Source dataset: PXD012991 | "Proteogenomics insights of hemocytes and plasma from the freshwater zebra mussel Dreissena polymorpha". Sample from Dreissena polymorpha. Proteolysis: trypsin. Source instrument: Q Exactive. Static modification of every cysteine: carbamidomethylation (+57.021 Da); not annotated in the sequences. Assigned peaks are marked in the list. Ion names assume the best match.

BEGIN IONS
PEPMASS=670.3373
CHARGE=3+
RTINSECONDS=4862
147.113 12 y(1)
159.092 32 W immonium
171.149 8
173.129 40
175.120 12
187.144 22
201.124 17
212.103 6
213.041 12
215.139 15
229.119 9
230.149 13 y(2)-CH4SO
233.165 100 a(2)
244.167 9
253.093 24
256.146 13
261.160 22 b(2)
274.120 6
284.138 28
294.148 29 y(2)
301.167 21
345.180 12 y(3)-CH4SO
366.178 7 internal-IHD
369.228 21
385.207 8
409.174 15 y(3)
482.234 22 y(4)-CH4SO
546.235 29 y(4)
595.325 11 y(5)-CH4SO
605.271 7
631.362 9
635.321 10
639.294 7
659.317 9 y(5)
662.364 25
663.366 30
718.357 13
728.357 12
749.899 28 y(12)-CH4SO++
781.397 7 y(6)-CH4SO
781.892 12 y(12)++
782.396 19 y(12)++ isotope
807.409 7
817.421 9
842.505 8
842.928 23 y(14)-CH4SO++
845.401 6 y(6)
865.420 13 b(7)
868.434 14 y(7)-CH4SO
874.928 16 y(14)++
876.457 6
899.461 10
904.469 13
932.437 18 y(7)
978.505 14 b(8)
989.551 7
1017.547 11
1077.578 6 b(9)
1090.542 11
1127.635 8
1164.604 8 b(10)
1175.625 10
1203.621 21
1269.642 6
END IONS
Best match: FLADFRDLVSWIHDM(+15.99)K - high, 99%
Molecular formula: C93H137N23O25S; Monoisotopic mass: 2007.9877 Da; Precursor mass error: +1.2 ppm; Intensity explained: 49%; Cleavages seen: 11 of 15; Protein match: Uncharacterized protein (DPMN_194383, A0A9D3Y057); Residues: 249-264; Species: Dreissena polymorpha; Order not fixed by the main ion series: F1-L2, A3-D4, F5-D7